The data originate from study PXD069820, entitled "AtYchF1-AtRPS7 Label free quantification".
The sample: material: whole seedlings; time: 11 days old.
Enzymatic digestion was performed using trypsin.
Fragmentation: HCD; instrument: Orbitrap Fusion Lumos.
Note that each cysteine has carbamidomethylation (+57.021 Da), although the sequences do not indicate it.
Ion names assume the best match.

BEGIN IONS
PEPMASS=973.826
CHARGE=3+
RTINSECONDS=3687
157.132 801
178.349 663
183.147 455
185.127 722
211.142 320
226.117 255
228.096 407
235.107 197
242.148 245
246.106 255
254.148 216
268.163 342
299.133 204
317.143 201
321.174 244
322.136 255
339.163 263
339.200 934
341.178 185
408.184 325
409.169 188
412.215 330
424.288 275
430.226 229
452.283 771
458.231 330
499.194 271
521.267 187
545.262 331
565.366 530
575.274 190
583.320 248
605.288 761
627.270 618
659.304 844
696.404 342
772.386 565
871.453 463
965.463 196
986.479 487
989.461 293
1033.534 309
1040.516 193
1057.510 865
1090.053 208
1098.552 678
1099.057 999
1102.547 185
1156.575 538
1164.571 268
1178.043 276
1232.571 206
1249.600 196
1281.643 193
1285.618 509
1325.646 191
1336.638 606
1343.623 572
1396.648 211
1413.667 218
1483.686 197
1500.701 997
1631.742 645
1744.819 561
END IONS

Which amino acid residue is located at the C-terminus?
Lysine (K)

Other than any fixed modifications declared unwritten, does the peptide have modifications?
No modifications to list.

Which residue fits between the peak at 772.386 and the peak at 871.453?
The two peaks differ by 99.067; this matches valine (V), residue mass 99.068.

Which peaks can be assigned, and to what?
321.174 y3 +SSK, 458.231 y4 +H, 545.262 y5 +S, 659.304 y6 +N, 772.386 y7 +I, 871.453 y8 +V, 986.479 y9 +D, 1057.510 y10 +A, 1156.575 y11 +V, 1285.618 y12 +E, 1413.667 y13 +Q, 1500.701 y14 +S, 1631.742 y15 +M, 1744.819 y16 +L, 1098.552 y21 2+, 185.127 b2 +AL, 430.226 b5 +SSA, 1343.623 b26 2+, 1396.648 y13-NH3, 1483.686 y14-NH3, 1090.053 y21-NH3 2+, 254.148 b3-H2O, 341.178 b4-H2O, 412.215 b5-H2O, 575.274 b6-H2O, 157.132 a2, 183.147 internal-PI-CO, 211.142 internal-PI, 228.096 internal-SSA-H2O, 235.107 internal-AY, 242.148 internal-IGA, 246.106 internal-SSA, 268.163 internal-PIG, 322.136 internal-SAY, 339.200 internal-PIGA, 409.169 internal-SSAY, 452.283 internal-PIGAI, 565.366 internal-PIGAIL, 1099.057 y21 2+ iso1

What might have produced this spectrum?
* ALSSAYMPIGAILMSQEVADVINSHSSK - 99%

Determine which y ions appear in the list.
y3, y4, y5, y6, y7, y8, y9, y10, y11, y12, y13, y14, y15, y16 and y21.

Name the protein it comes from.
Gamma-aminobutyrate transaminase POP2, mitochondrial (POP2, Q94CE5), residues 328 to 355; it is shared, with other genes numbering 2.